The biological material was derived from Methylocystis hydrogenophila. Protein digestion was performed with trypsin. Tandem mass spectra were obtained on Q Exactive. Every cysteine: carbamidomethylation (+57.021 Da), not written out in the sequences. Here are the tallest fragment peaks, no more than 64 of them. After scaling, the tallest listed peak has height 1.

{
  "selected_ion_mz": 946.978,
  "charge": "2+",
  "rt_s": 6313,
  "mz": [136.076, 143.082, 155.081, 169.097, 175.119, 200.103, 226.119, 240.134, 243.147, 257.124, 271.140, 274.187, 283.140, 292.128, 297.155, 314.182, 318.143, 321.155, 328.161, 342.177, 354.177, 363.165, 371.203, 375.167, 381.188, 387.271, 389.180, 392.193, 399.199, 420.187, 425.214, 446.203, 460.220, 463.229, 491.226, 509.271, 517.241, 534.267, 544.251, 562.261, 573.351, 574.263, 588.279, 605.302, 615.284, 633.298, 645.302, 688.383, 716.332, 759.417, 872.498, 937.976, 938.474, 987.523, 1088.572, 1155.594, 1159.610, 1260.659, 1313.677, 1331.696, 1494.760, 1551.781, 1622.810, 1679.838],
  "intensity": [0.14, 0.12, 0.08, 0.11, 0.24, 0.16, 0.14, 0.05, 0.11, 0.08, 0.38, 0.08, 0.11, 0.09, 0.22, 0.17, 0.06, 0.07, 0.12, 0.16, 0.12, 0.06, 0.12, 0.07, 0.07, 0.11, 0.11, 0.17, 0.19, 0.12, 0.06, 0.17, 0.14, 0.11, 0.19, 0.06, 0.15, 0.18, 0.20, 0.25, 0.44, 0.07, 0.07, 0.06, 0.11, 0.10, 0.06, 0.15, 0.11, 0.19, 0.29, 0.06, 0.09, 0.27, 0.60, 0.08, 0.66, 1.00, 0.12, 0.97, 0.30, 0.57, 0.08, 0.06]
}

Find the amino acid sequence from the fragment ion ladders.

In neutral form, the 2+ precursor at m/z 946.978 has a mass of 1891.941 Da.

Here is the y series, read from the C-terminus and starting from water plus a proton (19.018):
y1 175.119: +156.101 = R
y2 274.187: +99.068 = V
y3 387.271: +113.084 = L/I
y4 573.351: +186.080 = W
y5 688.383: +115.032 = D
y6 759.417: +71.034 = A
y7 872.498: +113.081 = L/I
y8 987.523: +115.025 = D
y9 1088.572: +101.049 = T
y10 1159.610: +71.038 = A
y11 1260.659: +101.049 = T
y13 1494.760: +234.101 = possibly A + Y, or F + S, or H + P (order not shown)
y14 1551.781: +57.021 = G
y15 1622.810: +71.029 = A
y16 1679.838: +57.028 = G
From: last y ion; to: whole peptide (MH+); difference: 213.11 = possibly G + R, or N + V (order not shown)

In the b series, reading runs from the N-terminus and begins at a proton (1.007):
b2 143.082: +142.075 = maybe A + A
b ion 271.140: +128.058 = possibly Q, or A + G (order not shown)
b ion 342.177: +71.037 = A
b ion 399.199: +57.022 = G
b ion 633.298: +234.099 = possibly A + Y, or F + S, or H + P (order not shown)

Between the cleavages of b 143.082 and y 1679.838, by the precursor mass: 71.04 = A

Partial sequence: <gap 142.075>AGAG<gap 234.099>TATDLADWLVR. L stands for leucine or isoleucine, which have the same mass.

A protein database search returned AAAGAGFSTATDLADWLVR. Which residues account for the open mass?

142.075 Da is AA, whose residues add up to 142.074.
234.099 Da is FS, whose residues add up to 234.100.
Its calculated mass is 1891.943 Da, and the precursor gives 1891.941.

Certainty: confident
Matched peaks:
  143.082 b_2
  175.119 y_1
  200.103 internal AAG
  243.147 a_4
  257.124 internal AGAG
  271.140 b_4
  274.187 y_2
  292.128 internal GFS
  314.182 a_5
  342.177 b_5
  363.165 internal AGFS
  371.203 a_6
  381.188 b_6-H2O
  387.271 y_3
  399.199 b_6
  573.351 y_4
  605.302 a_8
  615.284 b_8-H2O
  633.298 b_8
  688.383 y_5
  716.332 b_9-H2O
  759.417 y_6
  872.498 y_7
  937.976 prec-H2O^2+
  938.474 prec-NH3^2+
  987.523 y_8
  1088.572 y_9
  1159.610 y_10
  1260.659 y_11
  1494.760 y_13
  1551.781 y_14
  1622.810 y_15
  1679.838 y_16